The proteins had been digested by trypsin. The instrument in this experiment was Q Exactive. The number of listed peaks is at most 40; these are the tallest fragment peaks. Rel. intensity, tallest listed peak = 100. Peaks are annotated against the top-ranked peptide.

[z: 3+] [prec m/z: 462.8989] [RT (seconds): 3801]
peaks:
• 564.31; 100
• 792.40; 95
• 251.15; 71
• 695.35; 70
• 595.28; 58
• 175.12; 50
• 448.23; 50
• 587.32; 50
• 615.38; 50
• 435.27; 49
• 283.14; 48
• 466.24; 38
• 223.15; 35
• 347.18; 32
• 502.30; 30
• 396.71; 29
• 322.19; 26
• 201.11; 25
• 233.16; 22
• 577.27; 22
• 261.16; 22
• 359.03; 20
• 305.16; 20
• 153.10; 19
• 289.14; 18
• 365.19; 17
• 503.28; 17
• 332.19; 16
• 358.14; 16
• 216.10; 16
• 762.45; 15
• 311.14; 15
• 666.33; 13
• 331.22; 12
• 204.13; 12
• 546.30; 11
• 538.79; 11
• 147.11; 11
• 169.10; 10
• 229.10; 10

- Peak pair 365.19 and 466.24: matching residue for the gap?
  The observed gap, 101.05, agrees with the residue mass of threonine (T), 101.05.

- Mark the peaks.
  m/z 175.12: y1 +R
m/z 322.19: y2 +F
m/z 435.27: y3 +I
m/z 564.31: y4 +E
m/z 695.35: y5 +M
m/z 792.40: y6 +P
m/z 396.71: y6^2+
m/z 251.15: b2 +HL
m/z 365.19: b3 +N
m/z 466.24: b4 +T
m/z 595.28: b5 +E
m/z 305.16: y2-NH3
m/z 546.30: y4-H2O
m/z 347.18: b3-H2O
m/z 448.23: b4-H2O
m/z 577.27: b5-H2O
m/z 289.14: b5-H2O^2+
m/z 223.15: a2
m/z 201.11: int. PM-CO
m/z 216.10: int. NT
m/z 229.10: int. PM
m/z 358.14: int. EPM

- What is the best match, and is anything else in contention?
  HLNTEPMEIFR (near certain)